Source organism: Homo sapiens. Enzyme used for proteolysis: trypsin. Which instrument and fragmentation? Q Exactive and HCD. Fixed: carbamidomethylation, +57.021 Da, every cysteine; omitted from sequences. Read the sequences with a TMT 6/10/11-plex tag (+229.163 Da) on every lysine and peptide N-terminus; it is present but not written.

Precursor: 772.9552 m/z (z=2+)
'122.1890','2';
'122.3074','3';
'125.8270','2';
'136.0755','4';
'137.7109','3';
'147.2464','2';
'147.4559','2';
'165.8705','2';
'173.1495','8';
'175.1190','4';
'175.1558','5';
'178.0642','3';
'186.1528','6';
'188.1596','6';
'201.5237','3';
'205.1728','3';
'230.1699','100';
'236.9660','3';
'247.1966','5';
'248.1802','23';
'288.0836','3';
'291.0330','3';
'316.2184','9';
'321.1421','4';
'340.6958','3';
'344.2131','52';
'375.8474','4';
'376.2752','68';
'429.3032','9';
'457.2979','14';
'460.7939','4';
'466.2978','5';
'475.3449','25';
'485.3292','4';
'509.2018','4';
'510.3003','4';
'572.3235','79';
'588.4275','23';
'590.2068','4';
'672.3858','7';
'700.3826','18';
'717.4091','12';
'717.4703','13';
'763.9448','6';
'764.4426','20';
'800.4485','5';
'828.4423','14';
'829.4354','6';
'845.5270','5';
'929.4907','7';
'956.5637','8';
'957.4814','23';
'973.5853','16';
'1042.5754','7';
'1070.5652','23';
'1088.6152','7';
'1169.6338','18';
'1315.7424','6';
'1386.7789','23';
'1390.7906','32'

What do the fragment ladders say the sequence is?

Precursor: m/z 772.9552; charge: 2+; neutral mass: 1543.896 Da.

y fragments, read from the C-terminus, starting with one water and one proton (19.018):
y1 376.2752: +357.2574 = K(+229.16)
y2 475.3449: +99.0697 = V
y3 588.4275: +113.0826 = L/I
y4 717.4703: +129.0428 = E
y5 845.5270: +128.0567 = Q
y6 973.5853: +128.0583 = Q
y7 1088.6152: +115.0299 = D
Mass difference, last y ion to MH+: 456.29 = a gap that fits A + R, or L/I + N, or Q + V, after taking off the terminal +229.16 (order open)

Stepping through the b ions from the N-terminus, beginning from a proton (1.007):
b1 344.2131: +343.2058 = N with the terminal +229.16
b2 457.2979: +113.0848 = L/I
b3 572.3235: +115.0256 = D
b4 700.3826: +128.0591 = Q
b5 828.4423: +128.0597 = Q
b6 957.4814: +129.0391 = E
b7 1070.5652: +113.0838 = L/I
b8 1169.6338: +99.0686 = V
(MH+ - H2O) less the final b ion: 357.26 = K(+229.16)

The spectrum is assigned to NLDQQELVK, calculated mass 1543.898 Da. These steps cannot tell L from I.

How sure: 0.99
Annotated peaks: 376.2752 (y1+) | 475.3449 (y2+) | 588.4275 (y3+) | 717.4703 (y4+) | 845.5270 (y5+) | 973.5853 (y6+) | 1088.6152 (y7+) | 344.2131 (b1+) | 457.2979 (b2+) | 572.3235 (b3+) | 700.3826 (b4+) | 828.4423 (b5+) | 957.4814 (b6+) | 1070.5652 (b7+) | 1169.6338 (b8+) | 956.5637 (y6-NH3+) | 316.2184 (a1+) | 429.3032 (a2+) | 672.3858 (a4+) | 800.4485 (a5+) | 929.4907 (a6+) | 1042.5754 (a7+) | 763.9448 (parent-H2O++) | 764.4426 (parent-NH3++) | 230.1699 (intact tag)